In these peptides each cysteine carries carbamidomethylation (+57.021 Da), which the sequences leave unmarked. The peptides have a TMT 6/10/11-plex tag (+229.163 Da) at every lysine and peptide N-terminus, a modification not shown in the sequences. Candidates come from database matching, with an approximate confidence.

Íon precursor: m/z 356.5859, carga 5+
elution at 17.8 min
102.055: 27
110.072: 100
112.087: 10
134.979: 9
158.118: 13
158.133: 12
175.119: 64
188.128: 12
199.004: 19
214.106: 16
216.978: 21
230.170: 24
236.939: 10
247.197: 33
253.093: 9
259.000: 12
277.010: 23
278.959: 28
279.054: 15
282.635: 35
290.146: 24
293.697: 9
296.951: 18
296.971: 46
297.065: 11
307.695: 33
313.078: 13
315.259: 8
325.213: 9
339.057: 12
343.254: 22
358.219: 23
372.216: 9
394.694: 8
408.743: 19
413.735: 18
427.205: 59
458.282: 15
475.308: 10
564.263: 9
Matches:
1. LDRETEELHHDR | almost certain
Modifications: only the fixed ones; Formula: C71[13C]4H120N23[15N]O26; Precursor mass error: +1.2 ppm; Share of listed intensity explained: 56%; Source protein: Endothelial differentiation-related factor 1 (Edf1, Q9JMG1); Location: 61-72; Species: Mus musculus
Assigned peaks: immonium E 102.055 | immonium H 110.072 | immonium R-17 112.087 | y1 175.119 | y3^2 214.106 | tag ion 230.170 | internal-HD 253.093 | y4^2 282.635 | y2 290.146 | b3^2 307.695 | a1 315.259 | b1 343.254 | b4^2 372.216 | y6-18^2 394.694 | b5-18^2 413.735 | y3 427.205 | b2 458.282 | y4 564.263

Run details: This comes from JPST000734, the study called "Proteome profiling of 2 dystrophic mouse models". Material from Mus musculus was analysed. Sample details: strain: C57BL/6 background; material: tibialis anterior muscle; health: mixed: healthy and Duchenne muscular dystrophy models; multiplexed genotypes: wild type, mdx, mdx52 (3 mice each); fraction: IEF fraction 72. The peptides come from proteins digested with trypsin. MS/MS on Q Exactive, fragmentation by HCD.